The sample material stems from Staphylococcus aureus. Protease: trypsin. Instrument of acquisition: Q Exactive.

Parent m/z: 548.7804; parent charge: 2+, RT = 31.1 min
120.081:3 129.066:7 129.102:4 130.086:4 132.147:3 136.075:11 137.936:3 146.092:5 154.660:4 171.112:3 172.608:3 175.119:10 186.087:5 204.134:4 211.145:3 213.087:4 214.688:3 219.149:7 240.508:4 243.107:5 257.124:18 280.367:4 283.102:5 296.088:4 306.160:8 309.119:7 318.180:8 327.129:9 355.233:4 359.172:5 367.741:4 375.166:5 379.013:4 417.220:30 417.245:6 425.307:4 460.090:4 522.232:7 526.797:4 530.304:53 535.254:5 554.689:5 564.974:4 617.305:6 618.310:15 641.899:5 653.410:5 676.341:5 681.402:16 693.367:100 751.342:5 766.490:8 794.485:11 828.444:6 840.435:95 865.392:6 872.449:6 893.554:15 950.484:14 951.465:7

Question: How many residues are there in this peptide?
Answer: Residues: 9.

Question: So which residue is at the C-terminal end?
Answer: It is arginine (R).

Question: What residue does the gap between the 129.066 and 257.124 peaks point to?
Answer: The match is glutamine (Q): gap 128.058, residue mass 128.059.

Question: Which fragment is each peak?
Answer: 175.12: y1 +R | 417.22: y3 +NQ | 530.30: y4 +I | 693.37: y5 +Y | 840.44: y6 +F | 129.07: b2 +AG | 257.12: b3 +Q | 676.34: y5-NH3 | 951.47: y7-NH3 | 186.09: int GQ | 243.11: int NQ | 120.08: imm. F | 136.08: imm. Y

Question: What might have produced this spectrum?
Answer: AGQFYINQR
Conf.: 99%